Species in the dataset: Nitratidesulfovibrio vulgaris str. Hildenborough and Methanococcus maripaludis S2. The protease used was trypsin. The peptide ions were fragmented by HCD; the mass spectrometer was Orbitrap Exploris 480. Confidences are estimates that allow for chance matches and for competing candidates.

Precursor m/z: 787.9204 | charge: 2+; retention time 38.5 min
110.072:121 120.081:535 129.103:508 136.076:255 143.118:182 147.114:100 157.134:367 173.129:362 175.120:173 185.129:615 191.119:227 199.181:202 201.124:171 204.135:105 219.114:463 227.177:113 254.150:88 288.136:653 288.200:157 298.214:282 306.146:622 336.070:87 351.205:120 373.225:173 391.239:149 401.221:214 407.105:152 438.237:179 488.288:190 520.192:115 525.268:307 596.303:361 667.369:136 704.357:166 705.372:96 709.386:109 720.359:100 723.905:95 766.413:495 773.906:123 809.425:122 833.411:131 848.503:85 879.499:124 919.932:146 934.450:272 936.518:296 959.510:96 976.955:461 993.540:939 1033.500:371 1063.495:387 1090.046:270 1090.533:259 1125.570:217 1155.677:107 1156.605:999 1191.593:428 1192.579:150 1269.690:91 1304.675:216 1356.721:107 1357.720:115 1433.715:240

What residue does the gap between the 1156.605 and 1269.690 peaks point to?
The gap equals 113.085 and corresponds to leucine or isoleucine (L/I), which has a residue mass of 113.084.

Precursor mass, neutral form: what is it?
It comes to 1573.826 Da, via (m/z − 1.00728) × 2.

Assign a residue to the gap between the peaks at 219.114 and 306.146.
A difference of 87.032 is observed; it matches serine (S), residue mass 87.032.

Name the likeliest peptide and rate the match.
FASIYGGLGLASSFGK
Probability: 99%

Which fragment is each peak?
ion	m/z
y1	147.11
y2	204.14
y3	351.21
y4	438.24
y5	525.27
y6	596.30
y7	709.39
y8	766.41
y9	879.50
y10	936.52
y11	993.54
y12	1156.61
y13	1269.69
y14	1356.72
b2	219.11
b3	306.15
b8	809.43
y1-H2O	129.10
y15-H2O++	705.37
b3-H2O	288.14
b4-H2O	401.22
a2	191.12
internal LA-CO	157.13
internal SI-CO	173.13
internal LA	185.13
internal SI	201.12
immonium F	120.08
immonium Y	136.08
y14 13C	1357.72

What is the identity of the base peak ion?
At m/z 1156.605: y12, corresponding to the last 12 residues (YGGLGLASSFGK), charge 1+.